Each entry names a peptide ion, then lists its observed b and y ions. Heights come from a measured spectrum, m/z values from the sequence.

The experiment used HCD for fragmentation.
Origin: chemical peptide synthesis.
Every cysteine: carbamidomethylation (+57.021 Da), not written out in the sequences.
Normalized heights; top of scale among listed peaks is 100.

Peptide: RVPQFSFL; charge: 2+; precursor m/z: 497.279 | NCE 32
m/z = 132.10 intensity = 32.8 label = y1
m/z = 241.15 intensity = 13.8 label = b4++
m/z = 256.18 intensity = 32.8 label = b2
m/z = 279.17 intensity = 48.3 label = y2
m/z = 314.68 intensity = 3.4 label = b5++
m/z = 353.23 intensity = 3.4 label = b3
m/z = 358.20 intensity = 10.3 label = b6++
m/z = 366.20 intensity = 1.7 label = y3
m/z = 481.29 intensity = 82.8 label = b4
m/z = 628.36 intensity = 44.8 label = b5
m/z = 715.39 intensity = 100.0 label = b6
m/z = 738.38 intensity = 3.4 label = y6
m/z = 862.46 intensity = 50.0 label = b7

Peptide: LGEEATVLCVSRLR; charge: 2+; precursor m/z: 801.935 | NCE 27
m/z = 171.11 intensity = 8.0 label = b2
m/z = 175.12 intensity = 77.0 label = y1
m/z = 288.20 intensity = 17.0 label = y2
m/z = 300.16 intensity = 17.0 label = b3
m/z = 429.20 intensity = 13.0 label = b4
m/z = 444.30 intensity = 10.0 label = y3
m/z = 500.24 intensity = 14.0 label = b5
m/z = 531.34 intensity = 10.0 label = y4
m/z = 552.32 intensity = 17.0 label = y9++
m/z = 587.84 intensity = 100.0 label = y10++
m/z = 601.28 intensity = 14.0 label = b6
m/z = 630.40 intensity = 10.0 label = y5
m/z = 652.36 intensity = 94.0 label = y11++
m/z = 700.35 intensity = 17.0 label = b7
m/z = 716.88 intensity = 20.0 label = y12++
m/z = 745.39 intensity = 20.0 label = y13++
m/z = 790.44 intensity = 22.0 label = y6
m/z = 813.44 intensity = 12.0 label = b8
m/z = 903.52 intensity = 17.0 label = y7
m/z = 1002.59 intensity = 10.0 label = y8
m/z = 1103.64 intensity = 11.0 label = y9
m/z = 1315.67 intensity = 12.0 label = b12
m/z = 1428.75 intensity = 53.0 label = b13

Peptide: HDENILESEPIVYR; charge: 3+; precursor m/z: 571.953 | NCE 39
m/z = 175.12 intensity = 21.0 label = y1
m/z = 253.09 intensity = 28.0 label = b2
m/z = 324.20 intensity = 12.0 label = y5++
m/z = 338.18 intensity = 10.0 label = y2
m/z = 382.14 intensity = 9.0 label = b3
m/z = 437.25 intensity = 27.0 label = y3
m/z = 496.18 intensity = 62.0 label = b4
m/z = 550.33 intensity = 18.0 label = y4
m/z = 609.26 intensity = 82.0 label = b5
m/z = 647.39 intensity = 100.0 label = y5
m/z = 722.35 intensity = 13.0 label = b6
m/z = 776.43 intensity = 5.0 label = y6
m/z = 851.39 intensity = 4.0 label = b7
m/z = 863.46 intensity = 17.0 label = y7
m/z = 938.42 intensity = 1.0 label = b8
m/z = 992.50 intensity = 14.0 label = y8
m/z = 1105.59 intensity = 1.0 label = y9

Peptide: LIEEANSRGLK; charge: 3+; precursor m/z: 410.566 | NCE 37
m/z = 147.11 intensity = 55.0 label = y1
m/z = 227.18 intensity = 21.0 label = b2
m/z = 260.20 intensity = 6.0 label = y2
m/z = 280.68 intensity = 4.0 label = y5++
m/z = 317.22 intensity = 18.0 label = y3
m/z = 337.70 intensity = 12.0 label = y6++
m/z = 373.22 intensity = 25.0 label = y7++
m/z = 437.74 intensity = 12.0 label = y8++
m/z = 473.32 intensity = 11.0 label = y4
m/z = 485.26 intensity = 4.0 label = b4
m/z = 502.26 intensity = 10.0 label = y9++
m/z = 558.80 intensity = 2.0 label = y10++
m/z = 560.35 intensity = 47.0 label = y5
m/z = 674.39 intensity = 63.0 label = y6
m/z = 745.43 intensity = 100.0 label = y7
m/z = 874.47 intensity = 41.0 label = y8
m/z = 1003.52 intensity = 19.0 label = y9

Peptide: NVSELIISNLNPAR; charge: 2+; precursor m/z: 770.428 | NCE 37
m/z = 175.12 intensity = 20.0 label = y1
m/z = 214.12 intensity = 53.0 label = b2
m/z = 301.15 intensity = 8.0 label = b3
m/z = 343.21 intensity = 30.0 label = y3
m/z = 430.19 intensity = 15.0 label = b4
m/z = 457.25 intensity = 16.0 label = y4
m/z = 543.28 intensity = 16.0 label = b5
m/z = 570.34 intensity = 11.0 label = y5
m/z = 656.36 intensity = 5.0 label = b6
m/z = 684.38 intensity = 19.0 label = y6
m/z = 771.41 intensity = 70.0 label = y7
m/z = 884.49 intensity = 100.0 label = y8
m/z = 997.58 intensity = 66.0 label = y9
m/z = 1110.66 intensity = 30.0 label = y10
m/z = 1239.71 intensity = 15.0 label = y11
m/z = 1326.74 intensity = 46.0 label = y12